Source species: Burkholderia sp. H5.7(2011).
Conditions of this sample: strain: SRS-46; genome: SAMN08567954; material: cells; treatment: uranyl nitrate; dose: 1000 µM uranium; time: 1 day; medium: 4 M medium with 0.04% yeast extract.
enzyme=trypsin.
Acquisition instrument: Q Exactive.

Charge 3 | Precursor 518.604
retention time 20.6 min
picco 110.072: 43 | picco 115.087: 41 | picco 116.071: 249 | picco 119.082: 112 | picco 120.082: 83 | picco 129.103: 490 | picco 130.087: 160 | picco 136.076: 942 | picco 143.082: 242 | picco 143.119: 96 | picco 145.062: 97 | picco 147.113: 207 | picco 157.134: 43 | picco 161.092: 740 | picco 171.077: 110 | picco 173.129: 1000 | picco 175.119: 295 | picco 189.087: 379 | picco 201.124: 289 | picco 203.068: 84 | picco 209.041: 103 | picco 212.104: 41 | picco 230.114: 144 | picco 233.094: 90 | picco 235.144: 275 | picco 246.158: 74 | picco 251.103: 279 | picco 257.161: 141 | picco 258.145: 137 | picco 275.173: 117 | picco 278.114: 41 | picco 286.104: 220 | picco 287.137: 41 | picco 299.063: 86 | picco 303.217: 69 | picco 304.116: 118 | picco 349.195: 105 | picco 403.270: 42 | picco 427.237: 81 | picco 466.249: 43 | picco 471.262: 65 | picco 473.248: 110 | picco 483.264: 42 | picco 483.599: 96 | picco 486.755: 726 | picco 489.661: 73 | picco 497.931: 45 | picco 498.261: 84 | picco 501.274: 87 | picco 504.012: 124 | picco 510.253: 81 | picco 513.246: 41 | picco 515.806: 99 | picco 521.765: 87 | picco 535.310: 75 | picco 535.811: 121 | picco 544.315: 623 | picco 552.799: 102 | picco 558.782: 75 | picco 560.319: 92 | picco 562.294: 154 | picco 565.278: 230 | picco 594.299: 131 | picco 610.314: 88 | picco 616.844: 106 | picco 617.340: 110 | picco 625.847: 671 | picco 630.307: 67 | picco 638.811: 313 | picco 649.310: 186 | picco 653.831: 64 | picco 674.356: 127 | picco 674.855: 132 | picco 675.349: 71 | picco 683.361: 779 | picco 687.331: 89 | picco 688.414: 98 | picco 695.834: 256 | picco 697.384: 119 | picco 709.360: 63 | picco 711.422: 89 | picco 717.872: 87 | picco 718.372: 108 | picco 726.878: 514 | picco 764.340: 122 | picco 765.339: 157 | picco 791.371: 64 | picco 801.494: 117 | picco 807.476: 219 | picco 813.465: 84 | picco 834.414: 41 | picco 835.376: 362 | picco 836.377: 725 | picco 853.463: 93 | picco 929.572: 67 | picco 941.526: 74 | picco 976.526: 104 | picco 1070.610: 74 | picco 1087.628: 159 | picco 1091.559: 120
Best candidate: TSDYGTQLREKQK, secure
Mods: none
Theoretical neutral mass: 1552.7845 Da
Bonds covered: 10 of 12
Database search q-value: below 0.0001
Precursor neutral mass: 1552.790 Da
Order not fixed by the main ion series: T6-Q7, R9-E10
Identified fragments: 129.103 [y1-18], 130.087 [y1-17], 136.076 [imm. Y], 147.113 [y1], 161.092 [a2], 171.077 [b2-18], 189.087 [b2], 203.068 [SD internal], 212.104 [TQ-18 internal], 230.114 [TQ internal], 257.161 [y2-18], 258.145 [y2-17], 275.173 [y2], 286.104 [b3-18], 287.137 [GTQ internal], 304.116 [b3], 403.270 [y3], 515.806 [y8^2], 535.310 [y9-18^2], 535.811 [y9-17^2], 544.315 [y9^2], 616.844 [y10-18^2], 617.340 [y10-17^2], 625.847 [y10^2], 674.356 [y11-18^2], 674.855 [y11-17^2], 683.361 [y11^2], 688.414 [y5], 695.834 [b12-17^2], 717.872 [y12-18^2], 718.372 [y12-17^2], 726.878 [y12^2], 801.494 [y6], 1070.610 [y9-17], 1087.628 [y9]